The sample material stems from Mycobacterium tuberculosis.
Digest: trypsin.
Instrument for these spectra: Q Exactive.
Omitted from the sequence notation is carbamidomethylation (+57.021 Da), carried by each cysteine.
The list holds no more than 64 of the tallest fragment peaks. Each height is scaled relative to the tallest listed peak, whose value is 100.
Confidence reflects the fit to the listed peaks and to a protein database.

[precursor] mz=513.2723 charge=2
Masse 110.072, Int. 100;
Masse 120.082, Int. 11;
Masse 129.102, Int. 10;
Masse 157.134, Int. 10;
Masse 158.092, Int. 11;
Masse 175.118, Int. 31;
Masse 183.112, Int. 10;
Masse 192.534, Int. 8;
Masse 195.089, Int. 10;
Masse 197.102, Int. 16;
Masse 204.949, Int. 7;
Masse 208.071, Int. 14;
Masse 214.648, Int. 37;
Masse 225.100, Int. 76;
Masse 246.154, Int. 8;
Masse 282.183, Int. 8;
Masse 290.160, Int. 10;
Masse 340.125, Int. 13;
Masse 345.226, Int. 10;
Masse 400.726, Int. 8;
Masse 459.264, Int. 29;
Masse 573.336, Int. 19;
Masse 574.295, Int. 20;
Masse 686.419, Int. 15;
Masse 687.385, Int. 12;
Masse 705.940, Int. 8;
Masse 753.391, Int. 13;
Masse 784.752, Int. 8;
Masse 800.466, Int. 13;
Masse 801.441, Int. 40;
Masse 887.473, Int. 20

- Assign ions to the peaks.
  175.118 is y1 +R | 345.226 is y3 +GI | 573.336 is y5 +VE | 686.419 is y6 +L | 801.441 is y7 +D | 225.100 is b2 +SH | 340.125 is b3 +D | 158.092 is y1-17 | 197.102 is a2 | 110.072 is imm. H

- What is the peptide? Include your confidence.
  SHDLVEGIR, 99%

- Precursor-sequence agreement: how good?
  m/z calculated: 513.2724. Resulting error: -0.1 ppm.